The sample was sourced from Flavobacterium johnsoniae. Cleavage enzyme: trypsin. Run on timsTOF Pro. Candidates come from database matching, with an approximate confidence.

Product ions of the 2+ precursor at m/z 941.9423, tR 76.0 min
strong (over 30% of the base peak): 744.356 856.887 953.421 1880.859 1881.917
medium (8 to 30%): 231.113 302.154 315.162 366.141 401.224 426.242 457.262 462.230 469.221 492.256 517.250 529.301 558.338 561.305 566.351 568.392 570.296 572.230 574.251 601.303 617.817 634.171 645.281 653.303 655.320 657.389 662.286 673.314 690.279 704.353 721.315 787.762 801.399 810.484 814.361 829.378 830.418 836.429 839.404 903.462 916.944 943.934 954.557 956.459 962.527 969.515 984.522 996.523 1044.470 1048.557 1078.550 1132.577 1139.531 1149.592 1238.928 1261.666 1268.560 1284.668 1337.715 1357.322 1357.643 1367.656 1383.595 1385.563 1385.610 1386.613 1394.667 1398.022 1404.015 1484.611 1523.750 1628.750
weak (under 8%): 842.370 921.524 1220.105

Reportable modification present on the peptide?
The answer is no.

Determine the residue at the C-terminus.
Lysine, written K.

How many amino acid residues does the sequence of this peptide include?
It has 16 residues.

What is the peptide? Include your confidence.
VAMVVDEWGGWYDVEK - 99%

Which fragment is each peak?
[(653.303, "y(5)"), (839.404, "y(6)"), (953.421, "y(8)"), (1139.531, "y(9)"), (1268.560, "y(10)"), (1383.595, "y(11)"), (856.887, "y(14)^2"), (302.154, "b(3)"), (401.224, "b(4)"), (744.356, "b(7)"), (1044.470, "b(10)")]

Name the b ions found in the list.
b3, b4, b7 and b10.

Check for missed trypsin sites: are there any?
It has none.